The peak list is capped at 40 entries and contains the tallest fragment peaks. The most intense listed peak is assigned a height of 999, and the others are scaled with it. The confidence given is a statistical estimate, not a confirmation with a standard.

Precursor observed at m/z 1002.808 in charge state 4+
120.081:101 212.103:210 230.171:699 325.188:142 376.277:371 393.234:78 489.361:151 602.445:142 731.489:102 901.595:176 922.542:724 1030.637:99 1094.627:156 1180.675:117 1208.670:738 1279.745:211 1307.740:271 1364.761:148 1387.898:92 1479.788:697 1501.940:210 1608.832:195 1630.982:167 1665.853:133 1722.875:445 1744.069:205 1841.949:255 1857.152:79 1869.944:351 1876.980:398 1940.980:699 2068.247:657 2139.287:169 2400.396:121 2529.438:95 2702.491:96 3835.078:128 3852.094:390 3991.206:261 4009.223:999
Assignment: [TMT6plex]-YGK[TMT6plex]DATNVGDEGGFAPNILENK[TMT6plex]EGLELLK[TMT6plex]
P(correct): 99%
Close rivals: none
Modifications: a TMT 6/10/11-plex tag on the N-terminus, a TMT 6/10/11-plex tag on K3, a TMT 6/10/11-plex tag on K22 and a TMT 6/10/11-plex tag on K29
Monoisotopic mass: 4007.2027 Da
Precursor neutral mass: 4007.203 Da
What each peak is:
mz,ion
120.081,imm F
212.103,internal-PN
230.171,tag ion
325.188,internal-PNI
376.277,y1+
393.234,b1+
489.361,y2+
602.445,y3+
731.489,y4+
901.595,y6+
922.542,b4+
1030.637,y7+
1094.627,b6+
1180.675,a7+
1208.670,b7+
1279.745,a8+
1307.740,b8+
1364.761,b9+
1387.898,y8+
1479.788,b10+
1501.940,y9+
1608.832,b11+
1630.982,y10+
1665.853,b12+
1722.875,b13+
1744.069,y11+
1841.949,a14+
1857.152,y12+
1869.944,b14+
1940.980,b15+
2068.247,y14+
2139.287,y15+
2400.396,y18+
2529.438,y19+

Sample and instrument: Species: Homo sapiens. Sample details: strain: iPSC line with NKX2-1 GFP and SFTPC tdTomato reporters; material: iPSC-derived alveolar epithelial type 2 cells; genotype: doxycycline-inducible KRAS G12D in AAVS1; extract: whole proteome; tmt mix: doxycycline vs vehicle. Digestion was done with trypsin. Mass spectrometer used: Q Exactive HF-X. Where isotope peaks gave a fragment's charge, it was converted to its singly charged m/z.